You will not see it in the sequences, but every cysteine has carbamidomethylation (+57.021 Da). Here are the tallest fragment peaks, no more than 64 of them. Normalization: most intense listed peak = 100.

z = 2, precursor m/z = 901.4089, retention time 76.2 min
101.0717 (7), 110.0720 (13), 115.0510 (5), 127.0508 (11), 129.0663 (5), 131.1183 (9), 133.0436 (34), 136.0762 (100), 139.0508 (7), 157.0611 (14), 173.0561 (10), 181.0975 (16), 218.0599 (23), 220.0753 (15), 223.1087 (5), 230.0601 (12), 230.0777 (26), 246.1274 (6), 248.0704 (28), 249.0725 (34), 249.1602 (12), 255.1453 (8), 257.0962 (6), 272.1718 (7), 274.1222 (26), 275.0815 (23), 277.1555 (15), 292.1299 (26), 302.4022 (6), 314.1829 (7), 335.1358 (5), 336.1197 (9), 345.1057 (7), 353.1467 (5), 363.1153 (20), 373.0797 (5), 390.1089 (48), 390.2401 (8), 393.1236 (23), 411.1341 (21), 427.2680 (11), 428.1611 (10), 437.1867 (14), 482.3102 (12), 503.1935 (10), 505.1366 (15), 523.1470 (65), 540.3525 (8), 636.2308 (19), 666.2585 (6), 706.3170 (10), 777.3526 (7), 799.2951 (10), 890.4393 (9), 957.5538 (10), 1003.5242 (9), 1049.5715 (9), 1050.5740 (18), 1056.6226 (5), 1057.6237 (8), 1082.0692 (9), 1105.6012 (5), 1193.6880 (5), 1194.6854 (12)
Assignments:
101.07,imm Q
133.04,imm C(cam)
136.08,imm Y
173.06,b2
230.08,internal-GGD
249.07,y2
275.08,internal-CGG
336.12,b3
345.11,y4-H2O
363.12,y4
390.11,internal-CGGD
390.24,internal-LLY
427.27,internal-K(gg)AL
437.19,internal-YLC
505.14,y5-H2O
523.15,y5
540.35,internal-K(gg)ALL
636.23,y6
706.32,b5
777.35,b6
799.30,y7
890.44,b7
1003.52,b8
Likeliest peptide: GDYQK(gg)ALLYLCGGDD
Probability correct: 99%
Modifications: a diglycine remnant of ubiquitin on K5; Chemical formula: C77H116N20O28S; Precursor mass error: +2.4 ppm; Bonds covered: 10 of 14; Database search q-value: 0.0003; Observed mass: 1800.803 Da
Probably co-isolated: CSYQPTM(ox)EGVHTVHVTFAGVPIPR, charge 3, m/z 900.44; its peaks: b2 248.07, y2 272.17, b3 411.13, y4 482.31, y9 957.55, y10 1056.62, y11 1193.69

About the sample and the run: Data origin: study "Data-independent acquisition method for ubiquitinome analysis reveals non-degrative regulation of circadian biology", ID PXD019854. The analysed material came from Homo sapiens. Sample conditions: strain: U2OS; material: cells; treatment: MG132 (proteasome inhibitor); dose: 10 µM; time: 4 h; medium: DMEM with 10% fetal bovine serum; extract: diGly (K-ε-GG) antibody enrichment; fraction: pool P2. Peptides were produced with trypsin as the protease. Spectra were recorded on Q Exactive using HCD fragmentation.